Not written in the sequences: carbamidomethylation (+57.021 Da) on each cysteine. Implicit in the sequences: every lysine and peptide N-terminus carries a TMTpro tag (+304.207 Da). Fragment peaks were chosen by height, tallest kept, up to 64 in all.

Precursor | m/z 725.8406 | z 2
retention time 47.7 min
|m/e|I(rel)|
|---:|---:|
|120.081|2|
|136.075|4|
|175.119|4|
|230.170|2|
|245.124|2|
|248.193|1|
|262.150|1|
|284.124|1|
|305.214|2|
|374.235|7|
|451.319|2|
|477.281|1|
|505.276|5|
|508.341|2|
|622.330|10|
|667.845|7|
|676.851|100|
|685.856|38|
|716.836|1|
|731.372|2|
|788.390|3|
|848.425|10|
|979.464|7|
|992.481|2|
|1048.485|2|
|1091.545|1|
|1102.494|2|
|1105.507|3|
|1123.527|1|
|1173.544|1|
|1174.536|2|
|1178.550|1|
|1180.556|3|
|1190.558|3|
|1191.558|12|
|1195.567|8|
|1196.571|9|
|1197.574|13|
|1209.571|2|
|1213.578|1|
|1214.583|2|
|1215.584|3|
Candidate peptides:
1. S[Phospho]MPEGFGVSR - 0.99
Formula: C53[13C]7H97N14[15N]2O21PS
Monoisotopic mass: 1449.6648 Da
Cleavages seen: 5 of 9
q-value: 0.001
Protein: Signal-induced proliferation-associated 1-like protein 1 (SIPA1L1, O43166)
Organism: Homo sapiens
Order not shown by the fragments: P3-E4, G5-V8
Peak labels: y1 = 175.119, y2 = 262.150, y6 = 622.330, y8 = 848.425, y9 = 979.464, y2-NH3 = 245.124, b2-H3PO4 = 505.276, b4-H3PO4 = 731.372, b5-H3PO4 = 788.390, b7-H3PO4 = 992.481, b8-H3PO4 = 1091.545, p-H3PO4 2+ = 676.851, p-H2O 2+ = 716.836, internal PEG = 284.124, immonium F = 120.081, cleaved tag = 305.214

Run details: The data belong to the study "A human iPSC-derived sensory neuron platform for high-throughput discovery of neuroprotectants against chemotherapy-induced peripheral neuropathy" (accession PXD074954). Source organism: Homo sapiens. Recorded for this sample: run type: fraction series; extract: Fe-NTA phosphopeptide enrichment; fraction: 4. Enzyme used for proteolysis: trypsin. Tandem mass spectra were obtained on Orbitrap Ascend by means of HCD fragmentation.